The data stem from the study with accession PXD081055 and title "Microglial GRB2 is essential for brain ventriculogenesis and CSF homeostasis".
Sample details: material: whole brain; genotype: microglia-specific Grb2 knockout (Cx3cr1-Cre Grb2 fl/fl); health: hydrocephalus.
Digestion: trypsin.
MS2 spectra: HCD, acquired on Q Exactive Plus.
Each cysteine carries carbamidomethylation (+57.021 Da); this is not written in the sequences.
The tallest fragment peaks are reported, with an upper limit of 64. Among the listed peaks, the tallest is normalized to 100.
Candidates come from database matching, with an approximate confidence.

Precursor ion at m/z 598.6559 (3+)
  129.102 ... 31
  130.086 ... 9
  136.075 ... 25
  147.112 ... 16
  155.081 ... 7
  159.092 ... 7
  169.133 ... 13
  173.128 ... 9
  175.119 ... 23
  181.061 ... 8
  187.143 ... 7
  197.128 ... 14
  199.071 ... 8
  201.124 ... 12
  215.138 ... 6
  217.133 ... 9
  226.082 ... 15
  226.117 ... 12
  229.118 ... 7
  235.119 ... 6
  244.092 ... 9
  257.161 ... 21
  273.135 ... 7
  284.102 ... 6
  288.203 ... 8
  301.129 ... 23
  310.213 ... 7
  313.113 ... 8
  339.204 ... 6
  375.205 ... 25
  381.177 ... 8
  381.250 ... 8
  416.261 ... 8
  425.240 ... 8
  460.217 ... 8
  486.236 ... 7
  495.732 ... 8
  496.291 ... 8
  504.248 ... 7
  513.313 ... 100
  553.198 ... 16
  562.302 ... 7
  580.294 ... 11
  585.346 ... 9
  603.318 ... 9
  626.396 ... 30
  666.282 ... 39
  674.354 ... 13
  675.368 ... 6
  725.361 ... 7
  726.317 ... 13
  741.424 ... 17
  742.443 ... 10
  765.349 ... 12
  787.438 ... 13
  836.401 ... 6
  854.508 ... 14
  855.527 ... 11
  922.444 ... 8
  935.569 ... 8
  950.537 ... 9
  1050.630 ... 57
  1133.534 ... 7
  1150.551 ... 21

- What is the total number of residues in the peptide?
  Residues: 15.

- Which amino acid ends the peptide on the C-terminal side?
  Arginine, R.

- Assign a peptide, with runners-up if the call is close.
  ENSLYHPVLDIPQIR
Probability correct: 99%

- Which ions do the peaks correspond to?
  136.075 -> imm(Y), 169.133 -> PV-CO internal, 173.128 -> SL-CO internal, 175.119 -> y1, 197.128 -> PV internal, 201.124 -> SL internal, 226.082 -> b2-H2O, 226.117 -> PQ internal, 229.118 -> LD internal, 235.119 -> HP internal, 244.092 -> b2, 257.161 -> y4²⁺, 273.135 -> YH-CO internal, 288.203 -> y2, 301.129 -> YH internal, 310.213 -> PVL internal, 313.113 -> b3-H2O, 339.204 -> IPQ internal, 416.261 -> y3, 425.240 -> PVLD internal, 496.291 -> y4-NH3, 513.313 -> y4, 585.346 -> y10-H2O²⁺, 626.396 -> y5, 726.317 -> b6-H2O, 741.424 -> y6, 854.508 -> y7, 922.444 -> b8-H2O, 935.569 -> y8-H2O, 1050.630 -> y9, 1150.551 -> b10-H2O

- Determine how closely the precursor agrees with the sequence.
  The m/z should be 598.6563 in theory, so the error is -0.7 ppm.